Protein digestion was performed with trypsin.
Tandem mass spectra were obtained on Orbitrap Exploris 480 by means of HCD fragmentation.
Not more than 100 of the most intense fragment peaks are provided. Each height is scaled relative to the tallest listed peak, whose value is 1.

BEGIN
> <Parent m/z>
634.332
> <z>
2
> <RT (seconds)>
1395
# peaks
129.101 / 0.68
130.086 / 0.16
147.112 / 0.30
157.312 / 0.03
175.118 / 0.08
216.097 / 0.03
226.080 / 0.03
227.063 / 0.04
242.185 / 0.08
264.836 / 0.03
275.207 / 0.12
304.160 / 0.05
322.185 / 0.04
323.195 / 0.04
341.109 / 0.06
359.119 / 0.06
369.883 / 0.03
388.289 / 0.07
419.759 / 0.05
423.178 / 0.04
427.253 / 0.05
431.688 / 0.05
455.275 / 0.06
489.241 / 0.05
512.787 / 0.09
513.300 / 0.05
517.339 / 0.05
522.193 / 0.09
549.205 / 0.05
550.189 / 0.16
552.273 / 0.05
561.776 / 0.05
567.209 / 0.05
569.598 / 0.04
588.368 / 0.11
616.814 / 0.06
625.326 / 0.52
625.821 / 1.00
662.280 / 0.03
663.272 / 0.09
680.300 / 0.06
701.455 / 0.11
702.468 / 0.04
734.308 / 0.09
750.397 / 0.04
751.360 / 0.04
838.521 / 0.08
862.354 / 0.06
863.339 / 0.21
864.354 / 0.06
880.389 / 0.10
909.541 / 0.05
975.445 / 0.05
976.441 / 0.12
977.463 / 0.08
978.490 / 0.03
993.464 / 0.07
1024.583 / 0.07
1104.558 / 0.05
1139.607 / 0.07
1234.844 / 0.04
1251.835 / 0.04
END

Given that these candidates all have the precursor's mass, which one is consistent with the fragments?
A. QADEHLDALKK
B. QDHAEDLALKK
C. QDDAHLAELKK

Answer: C, QDDAHLAELKK.

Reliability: 0.90
Annotated peaks: y1-H2O = 129.101; y1-NH3 = 130.086; y1 = 147.112; a2 = 216.097; b2-H2O = 226.080; b2-NH3 = 227.063; internal-LK = 242.185; y2 = 275.207; internal-AHL = 322.185; b3-H2O = 341.109; b3 = 359.119; y3 = 388.289; y7(2+) = 419.759; internal-LAEL = 427.253; b8-H2O(2+) = 431.688; y8(2+) = 455.275; y9(2+) = 512.787; y4 = 517.339; b5-H2O = 549.205; b5-NH3 = 550.189; b10-H2O(2+) = 552.273; b5 = 567.209; y5 = 588.368; precursor-H2O(2+) = 625.326; precursor-NH3(2+) = 625.821; b6-H2O = 662.280; b6-NH3 = 663.272; b6 = 680.300; y6 = 701.455; b7-NH3 = 734.308; y7 = 838.521; b8-H2O = 862.354; b8-NH3 = 863.339; b8 = 880.389; y8 = 909.541; b9-H2O = 975.445; b9-NH3 = 976.441; b9 = 993.464; y9 = 1024.583; y10 = 1139.607